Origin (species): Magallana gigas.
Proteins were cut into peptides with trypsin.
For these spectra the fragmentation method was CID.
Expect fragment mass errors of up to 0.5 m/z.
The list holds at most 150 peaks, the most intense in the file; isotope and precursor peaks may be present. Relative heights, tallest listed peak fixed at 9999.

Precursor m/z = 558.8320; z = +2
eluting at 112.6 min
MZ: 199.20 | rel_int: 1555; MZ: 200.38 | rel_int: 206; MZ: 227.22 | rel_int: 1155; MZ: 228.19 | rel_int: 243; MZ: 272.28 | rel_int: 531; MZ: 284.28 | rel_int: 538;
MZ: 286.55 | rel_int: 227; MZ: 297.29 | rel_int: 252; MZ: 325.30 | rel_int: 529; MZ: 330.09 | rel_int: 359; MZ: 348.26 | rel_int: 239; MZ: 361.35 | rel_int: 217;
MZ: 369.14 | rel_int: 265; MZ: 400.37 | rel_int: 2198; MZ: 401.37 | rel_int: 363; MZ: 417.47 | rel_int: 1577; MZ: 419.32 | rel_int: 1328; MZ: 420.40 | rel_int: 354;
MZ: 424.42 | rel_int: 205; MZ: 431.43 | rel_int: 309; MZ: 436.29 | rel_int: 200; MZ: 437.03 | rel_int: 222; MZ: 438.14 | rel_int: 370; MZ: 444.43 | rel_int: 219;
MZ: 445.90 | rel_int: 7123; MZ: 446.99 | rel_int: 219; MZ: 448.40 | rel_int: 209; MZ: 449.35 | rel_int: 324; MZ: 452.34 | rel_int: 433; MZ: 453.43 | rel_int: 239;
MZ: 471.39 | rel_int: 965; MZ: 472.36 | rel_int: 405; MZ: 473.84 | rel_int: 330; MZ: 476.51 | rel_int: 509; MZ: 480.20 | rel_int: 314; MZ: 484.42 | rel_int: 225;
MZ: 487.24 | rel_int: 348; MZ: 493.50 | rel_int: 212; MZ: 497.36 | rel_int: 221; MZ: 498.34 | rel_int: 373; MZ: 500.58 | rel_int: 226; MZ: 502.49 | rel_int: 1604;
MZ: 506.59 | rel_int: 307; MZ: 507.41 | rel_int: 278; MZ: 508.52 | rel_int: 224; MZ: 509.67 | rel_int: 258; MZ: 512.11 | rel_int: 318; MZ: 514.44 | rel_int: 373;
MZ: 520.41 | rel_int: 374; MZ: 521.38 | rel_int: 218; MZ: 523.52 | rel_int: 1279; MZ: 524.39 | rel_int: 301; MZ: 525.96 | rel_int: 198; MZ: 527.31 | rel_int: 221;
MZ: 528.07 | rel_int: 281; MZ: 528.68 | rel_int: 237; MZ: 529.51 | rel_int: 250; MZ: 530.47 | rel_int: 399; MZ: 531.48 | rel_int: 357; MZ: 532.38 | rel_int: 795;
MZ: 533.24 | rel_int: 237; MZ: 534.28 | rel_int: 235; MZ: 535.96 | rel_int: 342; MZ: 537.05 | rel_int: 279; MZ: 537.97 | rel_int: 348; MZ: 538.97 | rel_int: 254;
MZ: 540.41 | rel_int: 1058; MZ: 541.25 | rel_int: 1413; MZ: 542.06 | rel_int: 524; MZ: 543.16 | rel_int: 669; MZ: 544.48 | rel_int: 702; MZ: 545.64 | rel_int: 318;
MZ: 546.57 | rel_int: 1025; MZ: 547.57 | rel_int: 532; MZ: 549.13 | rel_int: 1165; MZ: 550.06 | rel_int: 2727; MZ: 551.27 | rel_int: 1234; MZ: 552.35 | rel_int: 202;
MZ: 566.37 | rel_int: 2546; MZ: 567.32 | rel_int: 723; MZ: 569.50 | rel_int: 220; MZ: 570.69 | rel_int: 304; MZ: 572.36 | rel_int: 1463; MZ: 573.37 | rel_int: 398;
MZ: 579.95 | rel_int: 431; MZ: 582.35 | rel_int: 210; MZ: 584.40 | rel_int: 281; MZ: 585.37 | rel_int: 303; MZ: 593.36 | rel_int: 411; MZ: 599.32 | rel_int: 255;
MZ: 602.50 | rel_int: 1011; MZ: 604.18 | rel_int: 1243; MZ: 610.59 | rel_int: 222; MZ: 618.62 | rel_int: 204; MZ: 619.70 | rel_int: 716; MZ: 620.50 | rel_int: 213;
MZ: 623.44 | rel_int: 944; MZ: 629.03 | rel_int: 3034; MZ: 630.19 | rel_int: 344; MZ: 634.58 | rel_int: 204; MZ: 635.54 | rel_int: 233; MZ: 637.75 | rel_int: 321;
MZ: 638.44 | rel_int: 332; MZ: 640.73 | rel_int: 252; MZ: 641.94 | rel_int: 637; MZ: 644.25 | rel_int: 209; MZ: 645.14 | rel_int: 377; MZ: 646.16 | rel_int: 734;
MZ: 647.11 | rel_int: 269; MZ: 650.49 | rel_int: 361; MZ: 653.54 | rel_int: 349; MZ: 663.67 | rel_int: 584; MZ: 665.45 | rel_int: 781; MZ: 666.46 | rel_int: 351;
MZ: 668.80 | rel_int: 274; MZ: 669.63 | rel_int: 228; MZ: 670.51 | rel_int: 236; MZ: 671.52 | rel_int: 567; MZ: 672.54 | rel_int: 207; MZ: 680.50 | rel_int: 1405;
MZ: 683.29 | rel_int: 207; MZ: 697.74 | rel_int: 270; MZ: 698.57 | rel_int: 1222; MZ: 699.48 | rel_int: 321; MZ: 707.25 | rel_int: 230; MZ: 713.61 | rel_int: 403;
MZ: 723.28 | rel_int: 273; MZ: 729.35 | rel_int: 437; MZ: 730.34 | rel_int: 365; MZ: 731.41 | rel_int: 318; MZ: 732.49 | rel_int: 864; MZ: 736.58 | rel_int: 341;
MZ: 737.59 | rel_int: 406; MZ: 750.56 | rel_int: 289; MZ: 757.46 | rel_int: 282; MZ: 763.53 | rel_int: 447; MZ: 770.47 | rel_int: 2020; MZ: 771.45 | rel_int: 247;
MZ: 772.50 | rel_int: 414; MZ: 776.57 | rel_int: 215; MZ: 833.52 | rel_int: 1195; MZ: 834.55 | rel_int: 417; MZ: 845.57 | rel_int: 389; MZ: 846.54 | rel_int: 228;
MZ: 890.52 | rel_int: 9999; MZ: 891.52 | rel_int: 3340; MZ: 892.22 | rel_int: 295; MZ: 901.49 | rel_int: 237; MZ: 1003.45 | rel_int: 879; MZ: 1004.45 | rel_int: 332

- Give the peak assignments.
  199.20: a2 | 227.22: b2 | 272.28: y2 | 284.28: b3 | 417.47: y7^2 | 419.32: y3 | 420.40: y3 isotope | 445.90: y8^2 | 452.34: b5 | 502.49: y9^2 | 550.06: parent-18^2 | 566.37: y4 | 567.32: y4 isotope | 665.45: y5 | 666.46: y5 isotope | 680.50: b7-18 | 698.57: b7 | 699.48: b7 isotope | 833.52: y7 | 834.55: y7 isotope | 845.57: b8 | 846.54: b8 isotope | 890.52: y8 | 891.52: y8 isotope

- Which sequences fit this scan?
  IIGPAVFFPR
How sure: 99%